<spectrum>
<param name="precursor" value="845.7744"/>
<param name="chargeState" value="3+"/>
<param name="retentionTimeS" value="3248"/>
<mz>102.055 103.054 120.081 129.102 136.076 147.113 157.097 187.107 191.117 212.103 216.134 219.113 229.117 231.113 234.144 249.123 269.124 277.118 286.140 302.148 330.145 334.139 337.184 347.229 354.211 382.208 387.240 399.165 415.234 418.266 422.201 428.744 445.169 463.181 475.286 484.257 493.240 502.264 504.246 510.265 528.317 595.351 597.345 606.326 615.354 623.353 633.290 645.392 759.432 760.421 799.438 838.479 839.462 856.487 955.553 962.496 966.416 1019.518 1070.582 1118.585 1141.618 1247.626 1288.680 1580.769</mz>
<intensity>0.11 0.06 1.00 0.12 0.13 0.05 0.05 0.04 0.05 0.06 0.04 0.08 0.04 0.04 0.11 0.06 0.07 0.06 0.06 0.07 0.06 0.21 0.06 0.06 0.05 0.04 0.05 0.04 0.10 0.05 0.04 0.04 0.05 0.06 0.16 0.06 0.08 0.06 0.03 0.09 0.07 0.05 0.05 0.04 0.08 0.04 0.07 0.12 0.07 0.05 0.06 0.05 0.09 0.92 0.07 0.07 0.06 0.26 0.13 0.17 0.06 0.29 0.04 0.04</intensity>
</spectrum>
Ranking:
#1 LPGFLSPSYGVEFADVPNGLGALSK (0.99)
Theoretical neutral mass: 2534.3057 Da | Precursor error: -1.7 ppm | Matched intensity: 87% | Bond coverage: 19 of 24 | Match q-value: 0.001 | Precursor neutral mass: 2534.301 Da
Peak identities: {"Imm-E": 102.06, "Imm-F": 120.08, "y(1)-H2O": 129.10, "Imm-Y": 136.08, "y(1)": 147.11, "int GV": 157.10, "int FA-CO": 191.12, "int PN": 212.10, "y(2)-H2O": 216.13, "int FA": 219.11, "int VE": 229.12, "y(2)": 234.14, "int EF-CO": 249.12, "int PNG": 269.12, "int EF": 277.12, "int GVE": 286.14, "int PGF": 302.15, "int FAD": 334.14, "y(3)": 347.23, "int PNGL": 382.21, "a(4)": 387.24, "b(4)": 415.23, "y(4)": 418.27, "y(9)²⁺": 428.74, "int EFAD": 463.18, "y(5)": 475.29, "int PGFLS": 502.26, "int PSYGV": 504.25, "int PNGLGA": 510.27, "b(5)": 528.32, "b(6)": 615.35, "int PSYGVE": 633.29, "y(7)": 645.39, "y(8)": 759.43, "b(8)": 799.44, "y(9)-H2O": 838.48, "y(9)-NH3": 839.46, "y(9)": 856.49, "y(10)": 955.55, "b(9)": 962.50, "b(10)": 1019.52, "y(11)": 1070.58, "b(11)": 1118.59, "y(12)": 1141.62, "b(12)": 1247.63, "y(13)": 1288.68, "b(15)": 1580.77}

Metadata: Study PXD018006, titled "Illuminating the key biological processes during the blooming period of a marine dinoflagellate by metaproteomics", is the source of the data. Origin (species): Prorocentrum donghaiense. Experimental condition: material: cells (field phytoplankton); setting: coastal sea, dinoflagellate bloom area; extract: tryptic peptides, high-pH reversed-phase fraction. Cleaved with trypsin. Data were collected with HCD fragmentation on Q Exactive HF.